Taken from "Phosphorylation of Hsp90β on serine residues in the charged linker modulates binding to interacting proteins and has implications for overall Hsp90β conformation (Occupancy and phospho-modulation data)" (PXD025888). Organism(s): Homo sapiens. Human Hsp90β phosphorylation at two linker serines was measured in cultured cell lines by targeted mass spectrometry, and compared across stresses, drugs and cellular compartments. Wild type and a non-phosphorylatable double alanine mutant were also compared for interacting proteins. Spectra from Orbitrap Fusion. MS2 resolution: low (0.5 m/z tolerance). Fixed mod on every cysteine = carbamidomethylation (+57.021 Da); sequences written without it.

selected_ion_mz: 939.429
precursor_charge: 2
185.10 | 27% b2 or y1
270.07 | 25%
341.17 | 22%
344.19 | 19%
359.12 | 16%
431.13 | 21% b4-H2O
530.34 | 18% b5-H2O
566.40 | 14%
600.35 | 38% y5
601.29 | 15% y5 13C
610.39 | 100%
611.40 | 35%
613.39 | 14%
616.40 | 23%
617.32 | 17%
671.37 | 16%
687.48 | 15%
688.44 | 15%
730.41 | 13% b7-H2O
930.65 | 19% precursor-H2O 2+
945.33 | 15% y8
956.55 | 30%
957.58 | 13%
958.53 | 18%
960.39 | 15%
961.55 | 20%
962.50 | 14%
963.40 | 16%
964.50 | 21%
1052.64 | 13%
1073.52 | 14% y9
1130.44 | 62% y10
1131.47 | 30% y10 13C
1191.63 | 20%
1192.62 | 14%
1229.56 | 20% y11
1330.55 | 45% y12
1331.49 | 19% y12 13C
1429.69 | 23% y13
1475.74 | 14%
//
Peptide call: SPYTVTVGQACNPSACR[+10.0083] (99%)
Modified residues: a heavy SILAC label on R17
Matched intensity: 41%
Source protein: Filamin-A (FLNA, P21333)
Location: 468-484
Organism: Homo sapiens
Measured neutral mass: 1876.843 Da
Order not shown by the fragments: S1-T4, A10-N12, P13-R17